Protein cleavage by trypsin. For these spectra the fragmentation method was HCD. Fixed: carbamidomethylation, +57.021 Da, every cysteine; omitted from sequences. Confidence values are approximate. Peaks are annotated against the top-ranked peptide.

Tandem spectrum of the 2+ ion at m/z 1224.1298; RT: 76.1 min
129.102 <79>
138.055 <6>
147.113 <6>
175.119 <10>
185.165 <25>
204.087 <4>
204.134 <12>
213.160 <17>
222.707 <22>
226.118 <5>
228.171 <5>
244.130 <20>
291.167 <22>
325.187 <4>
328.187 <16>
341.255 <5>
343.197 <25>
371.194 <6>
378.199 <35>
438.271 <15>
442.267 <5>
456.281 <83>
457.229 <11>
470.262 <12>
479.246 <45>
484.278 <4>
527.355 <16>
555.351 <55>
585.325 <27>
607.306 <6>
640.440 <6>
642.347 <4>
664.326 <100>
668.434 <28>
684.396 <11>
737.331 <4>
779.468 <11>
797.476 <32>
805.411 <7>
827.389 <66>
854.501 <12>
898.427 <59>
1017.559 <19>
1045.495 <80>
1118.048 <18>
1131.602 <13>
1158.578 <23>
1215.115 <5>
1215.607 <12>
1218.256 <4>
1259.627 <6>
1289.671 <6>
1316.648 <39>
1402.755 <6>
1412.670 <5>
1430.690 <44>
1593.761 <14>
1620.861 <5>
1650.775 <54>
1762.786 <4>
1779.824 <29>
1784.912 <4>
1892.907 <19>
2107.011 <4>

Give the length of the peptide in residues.
23 residues in total.

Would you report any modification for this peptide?
None.

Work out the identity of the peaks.
y1 +K at 147.113, y2 +G at 204.134, y3 +S at 291.167, y4 +S at 378.199, y5 +T at 479.246, y6 +Q at 607.306, y7 +G at 664.326, y8 +Y at 827.389, y9 +A at 898.427, y10 +F at 1045.495, y11 +I at 1158.578, y12 +T at 1259.627, y13 +G at 1316.648, y14 +N at 1430.690, y15 +Y at 1593.761, y16 +G at 1650.775, y17 +E at 1779.824, y18 +L at 1892.907, y20 +DV at 2107.011, y21²⁺ +K at 1118.048, b2 +IV at 213.160, b3 +K at 341.255, b4 +D at 456.281, b5 +V at 555.351, b6 +L at 668.434, b7 +E at 797.476, b8 +G at 854.501, b9 +Y at 1017.559, b10 +N at 1131.602, b12 +GT at 1289.671, b13 +I at 1402.755, b15 +FA at 1620.861, y1-H2O at 129.102, y14-H2O at 1412.670, y17-NH3 at 1762.786, b4-H2O at 438.271, b7-H2O at 779.468, a2 at 185.165, a5 at 527.355, a6 at 640.440, parent-H2O²⁺ at 1215.115, parent-NH3²⁺ at 1215.607, int VK at 228.171, int KD at 244.130, int DVL at 328.187, int VKD at 343.197, int VKDV at 442.267, int DVLE at 457.229

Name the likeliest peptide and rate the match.
IVKDVLEGYNGTIFAYGQTSSGK
Certainty: very high, 99%